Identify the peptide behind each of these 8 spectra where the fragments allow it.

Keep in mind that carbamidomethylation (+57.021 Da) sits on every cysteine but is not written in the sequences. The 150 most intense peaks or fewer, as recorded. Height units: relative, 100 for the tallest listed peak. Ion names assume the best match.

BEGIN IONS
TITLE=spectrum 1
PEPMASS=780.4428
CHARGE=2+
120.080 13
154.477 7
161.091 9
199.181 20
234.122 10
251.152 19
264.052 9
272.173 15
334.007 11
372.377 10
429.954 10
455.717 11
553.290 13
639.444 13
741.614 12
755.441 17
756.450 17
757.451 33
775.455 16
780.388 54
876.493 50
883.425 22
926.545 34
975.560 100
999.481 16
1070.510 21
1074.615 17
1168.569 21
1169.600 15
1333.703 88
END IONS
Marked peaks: 272.17 y2 +PR, 775.46 y6, 876.49 y7 +T, 975.56 y8 +V, 1074.62 y9 +V, 1333.70 y12 +DGS, 199.18 a2
Candidate: LLDGSVVTYNLIPR - 90%
Mods: none; Formula: C71H118N18O21; Precursor mass error: -0.5 ppm

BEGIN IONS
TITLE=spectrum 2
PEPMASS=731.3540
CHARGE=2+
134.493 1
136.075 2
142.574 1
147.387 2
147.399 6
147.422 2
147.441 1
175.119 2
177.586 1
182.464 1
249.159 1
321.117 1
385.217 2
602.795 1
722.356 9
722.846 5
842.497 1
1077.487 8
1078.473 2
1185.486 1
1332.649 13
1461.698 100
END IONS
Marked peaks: 175.12 y1 +R, 722.36 y6, 1077.49 y9 +PEE, 1332.65 y11 +VR, 385.22 b3 +EVR, 722.85 prec-NH3++, 1461.70 prec
Candidate: EVRPEETVSMER - 90%
Mods: none; Formula: C59H100N18O23S; Precursor mass error: +0.3 ppm

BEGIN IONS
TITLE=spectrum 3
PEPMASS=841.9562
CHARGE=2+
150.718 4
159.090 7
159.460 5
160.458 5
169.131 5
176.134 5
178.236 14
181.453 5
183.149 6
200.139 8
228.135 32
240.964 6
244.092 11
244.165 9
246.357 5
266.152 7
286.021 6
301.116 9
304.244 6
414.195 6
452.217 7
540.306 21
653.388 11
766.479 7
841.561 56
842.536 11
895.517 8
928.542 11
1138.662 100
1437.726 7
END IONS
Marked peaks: 244.17 y2 +PK, 928.54 y8, 1138.66 y10 +PI, 228.14 b2 +IN, 414.20 b4 +EG, 200.14 a2, 244.09 internal NE, 301.12 internal NEG, 540.31 internal PISLE, 653.39 internal PISLEI
Candidate: INEGMPISLEIIEPK - 90%
Mods: none; Formula: C75H127N17O24S; Precursor mass error: +1.1 ppm

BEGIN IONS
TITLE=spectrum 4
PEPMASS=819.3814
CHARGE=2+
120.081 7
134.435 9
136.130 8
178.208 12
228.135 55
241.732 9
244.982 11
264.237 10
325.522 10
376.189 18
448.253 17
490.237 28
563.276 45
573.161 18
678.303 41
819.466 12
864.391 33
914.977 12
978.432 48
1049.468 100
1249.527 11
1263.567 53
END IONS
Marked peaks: 678.30 y5, 978.43 y8 +QDG, 490.24 b4
Candidate: SM[+15.9949]RVAVQDGPVCM[+15.9949]R - 60%

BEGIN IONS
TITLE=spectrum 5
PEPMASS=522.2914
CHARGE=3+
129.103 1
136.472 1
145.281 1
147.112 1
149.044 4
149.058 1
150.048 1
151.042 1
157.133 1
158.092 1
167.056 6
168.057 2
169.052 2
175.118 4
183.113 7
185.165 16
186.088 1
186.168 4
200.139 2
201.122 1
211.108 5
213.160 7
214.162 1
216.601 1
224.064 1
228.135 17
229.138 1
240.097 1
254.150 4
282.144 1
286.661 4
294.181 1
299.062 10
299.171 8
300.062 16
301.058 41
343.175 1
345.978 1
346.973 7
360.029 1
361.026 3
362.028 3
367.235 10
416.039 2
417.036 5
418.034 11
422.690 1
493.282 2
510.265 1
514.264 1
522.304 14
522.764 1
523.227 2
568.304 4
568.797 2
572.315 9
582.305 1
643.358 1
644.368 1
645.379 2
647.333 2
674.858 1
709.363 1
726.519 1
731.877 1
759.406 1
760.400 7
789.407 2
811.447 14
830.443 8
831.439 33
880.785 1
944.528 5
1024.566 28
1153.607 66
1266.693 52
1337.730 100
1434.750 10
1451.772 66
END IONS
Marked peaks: 175.12 y1 +R, 572.32 y5, 286.66 y5++, 643.36 y6 +A, 811.45 y8 +PA, 1024.57 y10 +GR, 1153.61 y11 +E, 1266.69 y12 +L, 1337.73 y13 +A, 1451.77 y14 +N, 228.14 b2 +LN, 299.17 b3 +A, 158.09 y1-NH3, 568.30 y11-H2O++, 568.80 y11-NH3++, 1434.75 y14-NH3, 211.11 b2-NH3, 282.14 b3-NH3, 200.14 a2, 186.09 internal NA, 343.18 internal EGR, 229.14 b2 M+1
Candidate: LNALEGRPAAPATQR - 99%
Mods: none; Formula: C66H113N23O21; Precursor mass error: +2.7 ppm

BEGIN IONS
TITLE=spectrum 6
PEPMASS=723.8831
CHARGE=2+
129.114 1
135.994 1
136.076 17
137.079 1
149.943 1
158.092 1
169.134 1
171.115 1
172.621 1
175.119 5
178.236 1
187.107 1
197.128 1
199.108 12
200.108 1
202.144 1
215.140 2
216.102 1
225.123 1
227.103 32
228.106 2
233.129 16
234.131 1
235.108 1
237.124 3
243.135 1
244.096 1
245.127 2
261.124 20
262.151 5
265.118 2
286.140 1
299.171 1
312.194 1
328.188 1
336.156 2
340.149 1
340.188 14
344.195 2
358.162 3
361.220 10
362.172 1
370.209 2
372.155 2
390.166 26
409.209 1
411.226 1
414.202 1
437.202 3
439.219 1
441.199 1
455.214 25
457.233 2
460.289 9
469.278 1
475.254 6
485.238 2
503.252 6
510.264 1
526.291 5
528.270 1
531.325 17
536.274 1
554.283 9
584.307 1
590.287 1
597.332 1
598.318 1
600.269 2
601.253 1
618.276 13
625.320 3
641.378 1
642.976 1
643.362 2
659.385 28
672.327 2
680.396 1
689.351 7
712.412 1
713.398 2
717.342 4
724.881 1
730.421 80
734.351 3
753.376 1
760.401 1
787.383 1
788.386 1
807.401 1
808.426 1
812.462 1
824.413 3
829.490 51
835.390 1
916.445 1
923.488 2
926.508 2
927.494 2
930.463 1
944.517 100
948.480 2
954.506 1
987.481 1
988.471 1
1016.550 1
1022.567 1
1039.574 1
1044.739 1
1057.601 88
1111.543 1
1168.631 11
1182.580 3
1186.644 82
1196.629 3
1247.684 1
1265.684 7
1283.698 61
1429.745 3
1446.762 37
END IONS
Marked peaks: 175.12 y1 +R, 262.15 y2 +S, 361.22 y3 +V, 460.29 y4 +V, 531.33 y5 +A, 659.39 y6 +Q, 730.42 y7 +A, 829.49 y8 +V, 944.52 y9 +D, 1057.60 y10 +L, 1186.64 y11 +E, 1283.70 y12 +P, 261.12 b2 +YP, 390.17 b3 +E, 503.25 b4 +L, 618.28 b5 +D, 717.34 b6 +V, 788.39 b7 +A, 916.45 b8 +Q, 987.48 b9 +A, 158.09 y1-NH3, 245.13 y2-NH3, 344.20 y3-NH3, 641.38 y6-H2O, 712.41 y7-H2O, 713.40 y7-NH3, 812.46 y8-NH3, 926.51 y9-H2O, 927.49 y9-NH3, 1168.63 y11-H2O, 1265.68 y12-H2O, 372.16 b3-H2O, 485.24 b4-H2O, 600.27 b5-H2O, 233.13 a2, 362.17 a3, 475.25 a4, 590.29 a5, 689.35 a6, 1446.76 prec, 171.12 internal VA, 187.11 internal VS, 199.11 internal PE-CO, 215.14 internal EL-CO, 225.12 internal EL-H2O, 227.10 internal PE, 243.14 internal EL, 286.14 internal DVA, 299.17 internal VAQ, 328.19 internal LDV, 340.15 internal ELD-H2O, 340.19 internal PEL, 358.16 internal ELD, 370.21 internal VAQA, 414.20 internal DVAQ, 455.21 internal PELD, 457.23 internal ELDV, 554.28 internal PELDV, 625.32 internal PELDVA, 129.11 Imm-R, 136.08 Imm-Y, 137.08 Imm-Y M+1, 228.11 internal PE M+1, 234.13 a2 M+1
Candidate: YPELDVAQAVVSR - 99%
Mods: none; Formula: C64H103N17O21; Precursor mass error: +0.1 ppm

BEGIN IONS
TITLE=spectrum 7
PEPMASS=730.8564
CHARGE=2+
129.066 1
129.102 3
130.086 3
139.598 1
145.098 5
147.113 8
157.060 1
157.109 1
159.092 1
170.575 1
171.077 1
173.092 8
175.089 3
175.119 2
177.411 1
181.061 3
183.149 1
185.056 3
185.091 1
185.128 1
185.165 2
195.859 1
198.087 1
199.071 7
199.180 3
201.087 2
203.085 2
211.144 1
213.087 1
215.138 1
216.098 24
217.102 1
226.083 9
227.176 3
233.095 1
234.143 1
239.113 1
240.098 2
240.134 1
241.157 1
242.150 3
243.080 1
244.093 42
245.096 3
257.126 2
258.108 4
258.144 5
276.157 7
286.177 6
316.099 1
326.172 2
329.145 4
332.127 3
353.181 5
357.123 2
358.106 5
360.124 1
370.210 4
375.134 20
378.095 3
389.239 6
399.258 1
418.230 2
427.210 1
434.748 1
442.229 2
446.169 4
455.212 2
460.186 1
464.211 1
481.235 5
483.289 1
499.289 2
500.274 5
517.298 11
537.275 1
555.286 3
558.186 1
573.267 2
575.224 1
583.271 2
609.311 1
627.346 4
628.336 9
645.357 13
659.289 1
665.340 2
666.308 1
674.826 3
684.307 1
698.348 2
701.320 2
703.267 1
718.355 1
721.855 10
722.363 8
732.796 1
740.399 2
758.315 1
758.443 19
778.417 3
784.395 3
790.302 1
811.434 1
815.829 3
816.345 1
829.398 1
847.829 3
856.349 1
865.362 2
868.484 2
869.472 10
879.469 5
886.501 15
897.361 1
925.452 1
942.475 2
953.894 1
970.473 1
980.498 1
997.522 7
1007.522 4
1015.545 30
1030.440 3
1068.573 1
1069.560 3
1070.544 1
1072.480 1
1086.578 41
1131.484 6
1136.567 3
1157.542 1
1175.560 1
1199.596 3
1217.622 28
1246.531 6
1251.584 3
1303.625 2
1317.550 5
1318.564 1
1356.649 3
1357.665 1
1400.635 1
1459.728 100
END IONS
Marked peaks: 147.11 y1 +K, 276.16 y2 +E, 389.24 y3 +L, 517.30 y4 +Q, 645.36 y5 +Q, 758.44 y6 +L, 886.50 y7 +Q, 1015.55 y8 +E, 1086.58 y9 +A, 1217.62 y10 +M, 609.31 y10++, 244.09 b2 +NE, 375.13 b3 +M, 446.17 b4 +A, 703.27 b6 +EQ, 1072.48 b9 +LQQ, 129.10 y1-H2O, 130.09 y1-NH3, 258.14 y2-H2O, 499.29 y4-H2O, 500.27 y4-NH3, 627.35 y5-H2O, 628.34 y5-NH3, 868.48 y7-H2O, 869.47 y7-NH3, 434.75 y7-H2O++, 997.52 y8-H2O, 1068.57 y9-H2O, 1069.56 y9-NH3, 1199.60 y10-H2O, 226.08 b2-H2O, 357.12 b3-H2O, 358.11 b3-NH3, 558.19 b5-NH3, 216.10 a2, 721.86 prec-H2O++, 173.09 internal AE-CO, 175.09 internal MA-CO, 201.09 internal AE, 203.09 internal MA, 240.10 internal EQ-H2O, 242.15 internal QL, 257.13 internal QQ, 258.11 internal EQ, 329.15 internal AEQ, 332.13 internal EMA, 370.21 internal QLQ, 442.23 internal AEQL, 460.19 internal MAEQ, 483.29 internal LQQL, 217.10 a2 M+1, 245.10 b2 M+1
Candidate: NEMAEQLQQLEK - 99%
Mods: none; Formula: C60H101N17O23S; Precursor mass error: +0.4 ppm

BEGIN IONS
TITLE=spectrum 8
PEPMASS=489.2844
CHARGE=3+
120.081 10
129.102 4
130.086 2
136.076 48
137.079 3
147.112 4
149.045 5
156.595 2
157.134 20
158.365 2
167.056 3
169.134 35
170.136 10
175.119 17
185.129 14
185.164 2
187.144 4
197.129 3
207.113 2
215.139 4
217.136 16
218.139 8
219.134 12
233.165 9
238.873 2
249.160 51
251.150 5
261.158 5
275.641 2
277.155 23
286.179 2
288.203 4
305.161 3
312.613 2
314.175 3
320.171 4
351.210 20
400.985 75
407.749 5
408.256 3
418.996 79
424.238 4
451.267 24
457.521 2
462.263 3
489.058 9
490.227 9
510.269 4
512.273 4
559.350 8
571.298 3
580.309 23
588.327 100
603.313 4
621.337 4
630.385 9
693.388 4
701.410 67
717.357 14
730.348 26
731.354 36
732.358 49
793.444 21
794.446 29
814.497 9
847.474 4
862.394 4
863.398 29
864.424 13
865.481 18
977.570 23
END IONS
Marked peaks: 147.11 y1 +K, 630.39 y6, 701.41 y7 +A, 351.21 y7++, 814.50 y8 +L, 407.75 y8++, 129.10 y1-H2O, 130.09 y1-NH3
Candidate: AGVQGAPALASTVPVK - 90%
Mods: none; Formula: C65H112N18O20; Precursor mass error: +0.9 ppm

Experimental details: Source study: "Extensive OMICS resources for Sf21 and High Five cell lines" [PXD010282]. Organisms in this study: Spodoptera frugiperda and Trichoplusia ni. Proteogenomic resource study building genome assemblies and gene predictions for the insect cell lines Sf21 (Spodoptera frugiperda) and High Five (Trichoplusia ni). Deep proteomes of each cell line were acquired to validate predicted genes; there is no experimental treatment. The protease used was trypsin. These are deconvoluted peaks, so an ion of higher charge, the precursor included, can appear at its 1+ m/z.